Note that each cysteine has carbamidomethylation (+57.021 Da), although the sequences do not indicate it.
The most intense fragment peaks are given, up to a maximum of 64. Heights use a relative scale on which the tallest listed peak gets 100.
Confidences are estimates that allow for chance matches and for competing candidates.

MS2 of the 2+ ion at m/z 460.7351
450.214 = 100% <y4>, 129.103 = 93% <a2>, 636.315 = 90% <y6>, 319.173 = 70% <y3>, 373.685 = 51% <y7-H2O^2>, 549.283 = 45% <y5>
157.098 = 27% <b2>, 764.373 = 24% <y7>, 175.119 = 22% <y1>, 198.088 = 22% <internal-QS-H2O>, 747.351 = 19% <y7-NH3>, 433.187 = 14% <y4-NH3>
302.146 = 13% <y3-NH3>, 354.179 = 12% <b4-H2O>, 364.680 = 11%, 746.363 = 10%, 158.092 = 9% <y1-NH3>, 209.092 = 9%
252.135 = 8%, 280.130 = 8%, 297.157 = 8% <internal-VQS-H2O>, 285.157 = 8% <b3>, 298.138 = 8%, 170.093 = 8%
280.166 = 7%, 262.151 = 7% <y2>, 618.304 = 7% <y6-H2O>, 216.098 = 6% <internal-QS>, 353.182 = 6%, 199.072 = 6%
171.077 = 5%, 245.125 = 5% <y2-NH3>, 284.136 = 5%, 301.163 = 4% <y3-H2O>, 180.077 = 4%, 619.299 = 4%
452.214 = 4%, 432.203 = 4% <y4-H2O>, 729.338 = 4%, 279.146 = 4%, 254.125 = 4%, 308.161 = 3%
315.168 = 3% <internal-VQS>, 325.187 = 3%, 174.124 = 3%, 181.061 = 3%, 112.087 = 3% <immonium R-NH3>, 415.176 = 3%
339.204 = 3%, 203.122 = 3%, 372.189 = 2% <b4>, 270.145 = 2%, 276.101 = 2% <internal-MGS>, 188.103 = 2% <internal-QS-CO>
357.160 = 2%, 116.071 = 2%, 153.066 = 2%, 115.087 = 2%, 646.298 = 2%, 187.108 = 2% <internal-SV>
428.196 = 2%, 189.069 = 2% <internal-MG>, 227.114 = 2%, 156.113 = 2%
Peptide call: GVQSVMGSR (prob. 0.99)
Precursor mass error: +1.2 ppm | Matched intensity: 82% | Species: Homo sapiens | Residues the ladder does not order: G1-V2

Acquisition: Organism(s): Homo sapiens. Method used for fragmentation: HCD.